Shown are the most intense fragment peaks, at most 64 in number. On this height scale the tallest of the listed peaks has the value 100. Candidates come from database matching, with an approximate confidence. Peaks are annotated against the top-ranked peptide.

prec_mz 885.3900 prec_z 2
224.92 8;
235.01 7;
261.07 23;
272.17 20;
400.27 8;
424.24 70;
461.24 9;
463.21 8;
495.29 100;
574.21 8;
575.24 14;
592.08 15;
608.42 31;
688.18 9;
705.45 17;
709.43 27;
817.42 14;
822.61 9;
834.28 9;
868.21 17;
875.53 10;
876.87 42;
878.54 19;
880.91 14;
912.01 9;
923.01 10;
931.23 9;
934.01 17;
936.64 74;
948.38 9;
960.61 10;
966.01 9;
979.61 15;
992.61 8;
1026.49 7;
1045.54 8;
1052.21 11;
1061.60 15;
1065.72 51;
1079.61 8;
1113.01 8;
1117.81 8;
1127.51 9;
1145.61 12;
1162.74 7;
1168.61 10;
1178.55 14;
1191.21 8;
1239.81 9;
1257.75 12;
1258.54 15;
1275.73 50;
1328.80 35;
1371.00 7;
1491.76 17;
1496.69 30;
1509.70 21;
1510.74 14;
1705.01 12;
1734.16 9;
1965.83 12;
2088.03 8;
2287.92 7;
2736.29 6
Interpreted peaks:
  261.07 y2 +NK
  424.24 y3 +Y
  495.29 y4 +A
  608.42 y5 +L
  709.43 y6 +T
  822.61 y7 +L
  936.64 y8 +N
  1065.72 y9 +E
  1178.55 y10 +I
  461.24 b4
  592.08 b5 +M
  705.45 b6 +I
  834.28 b7 +E
  948.38 b8 +N
  1061.60 b9 +L
  1162.74 b10 +T
  1275.73 b11 +L
  1509.70 b13 +AY
  574.21 b5-H2O
  575.24 b5-NH3
  688.18 b6-NH3
  817.42 b7-NH3
  1145.61 b10-NH3
  1257.75 b11-H2O
  1258.54 b11-NH3
  1328.80 b12-H2O
  1491.76 b13-H2O
  876.87 p-H2O++
  1510.74 b13 isotope
Match: AC(cam)NDMIENLTLAYNK
Reliability: 99%
Chemical formula: C74H120N20O26S2 | Calculated monoisotopic mass: 1768.8124 Da | Mass error: -26.5 ppm | Matched intensity: 66% | Cleavages seen: 10 of 14 | Protein: ATP synthase gamma chain (atpG, A0A975BWY2) | Protein positions: 261-275 | Taxon: Desulfonema magnum | Observed mass: 1768.765 Da | Residues the ladder does not order: A1-D4, N14-K15

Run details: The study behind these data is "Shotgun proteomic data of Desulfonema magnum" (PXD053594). Sample: Desulfonema magnum str. Montpellier. The sample: material: cells; medium: propionate; extract: whole-cell lysate, in-solution tryptic digest (shotgun). The protease used was trypsin. Measured on Bruker Daltonics amaZon series. Expect fragment mass errors of up to 0.5 m/z.